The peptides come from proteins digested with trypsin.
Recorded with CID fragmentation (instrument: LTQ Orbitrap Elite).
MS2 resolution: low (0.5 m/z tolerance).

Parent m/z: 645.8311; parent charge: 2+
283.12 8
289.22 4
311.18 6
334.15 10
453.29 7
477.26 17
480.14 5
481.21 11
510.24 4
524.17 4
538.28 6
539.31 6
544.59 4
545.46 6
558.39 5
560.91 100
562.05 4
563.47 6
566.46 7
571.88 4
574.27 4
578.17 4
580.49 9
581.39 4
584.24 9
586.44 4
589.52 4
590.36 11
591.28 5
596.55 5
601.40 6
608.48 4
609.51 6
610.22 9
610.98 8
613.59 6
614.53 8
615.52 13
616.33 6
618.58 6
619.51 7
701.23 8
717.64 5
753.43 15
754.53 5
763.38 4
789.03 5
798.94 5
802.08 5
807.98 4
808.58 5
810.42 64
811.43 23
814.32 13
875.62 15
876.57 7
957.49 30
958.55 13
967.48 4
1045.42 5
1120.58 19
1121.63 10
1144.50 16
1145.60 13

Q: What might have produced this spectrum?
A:
1) AVYFGYLC(cam)AVK [99%]

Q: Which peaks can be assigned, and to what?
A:
b3	334.15
a4	453.29
y4	477.26
b4	481.21
a5	510.24
b5	538.28
y9²⁺	560.91
y5	590.36
y5 M+1	591.28
y10²⁺	610.22
b6	701.23
y6	753.43
y6 M+1	754.53
y7	810.42
y7 M+1	811.43
b7	814.32
y8	957.49
y8 M+1	958.55
b9	1045.42
y9	1120.58
y9 M+1	1121.63
b10	1144.50
b10 M+1	1145.60

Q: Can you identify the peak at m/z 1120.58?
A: The signal at m/z 1120.58 is annotated y9: the last 9 residues (YFGYLCAVK), charge 1+.

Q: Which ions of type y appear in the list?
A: y4, y5, y6, y7, y8, y9 and y10.

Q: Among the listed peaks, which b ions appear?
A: b3, b4, b5, b6, b7, b9 and b10.